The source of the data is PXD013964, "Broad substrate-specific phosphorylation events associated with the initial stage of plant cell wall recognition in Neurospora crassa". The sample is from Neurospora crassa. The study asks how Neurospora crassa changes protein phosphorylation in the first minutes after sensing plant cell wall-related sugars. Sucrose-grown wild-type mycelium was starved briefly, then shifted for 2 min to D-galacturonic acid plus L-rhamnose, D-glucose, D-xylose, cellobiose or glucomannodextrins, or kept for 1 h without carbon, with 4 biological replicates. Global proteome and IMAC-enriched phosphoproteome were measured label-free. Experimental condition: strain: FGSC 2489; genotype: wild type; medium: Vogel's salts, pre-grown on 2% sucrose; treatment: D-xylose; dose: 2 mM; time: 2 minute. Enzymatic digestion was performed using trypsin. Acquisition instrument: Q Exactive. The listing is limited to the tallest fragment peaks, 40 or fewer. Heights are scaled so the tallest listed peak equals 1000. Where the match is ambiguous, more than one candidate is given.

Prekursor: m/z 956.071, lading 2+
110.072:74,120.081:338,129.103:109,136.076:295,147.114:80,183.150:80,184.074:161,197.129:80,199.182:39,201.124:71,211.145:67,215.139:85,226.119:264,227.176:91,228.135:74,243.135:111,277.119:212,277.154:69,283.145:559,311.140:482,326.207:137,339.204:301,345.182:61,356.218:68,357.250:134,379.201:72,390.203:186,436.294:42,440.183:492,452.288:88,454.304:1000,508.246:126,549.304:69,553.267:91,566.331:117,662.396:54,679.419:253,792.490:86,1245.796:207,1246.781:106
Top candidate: YFELLPQLLNILPPIK
Confidence in the match: 90%
Modifications: none
Molecular formula: C95H151N19O22
Matched intensity: 85%
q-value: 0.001
From protein: Importin subunit beta-3 (NCU02357, Q7S4W9)
Protein positions: 219-234
Taxon: Neurospora crassa
Peak assignments:
120.081 → imm F
129.103 → y1-H2O
136.076 → imm Y
147.114 → y1
183.150 → int(LP-CO)
199.182 → int(LL-CO)
211.145 → int(LP)
215.139 → int(EL-CO)
226.119 → int(PQ)
227.176 → int(LL)
228.135 → int(LN)
243.135 → int(EL)
277.119 → int(FE)
283.145 → a2
311.140 → b2
339.204 → int(LPQ)
356.218 → int(ELL)
357.250 → y3
390.203 → int(FEL)
436.294 → y4-H2O
440.183 → b3
452.288 → int(LLPQ)
454.304 → y4
553.267 → b4
566.331 → int(PQLLN)
679.419 → int(PQLLNI)
792.490 → y14-NH3^2
1245.796 → y11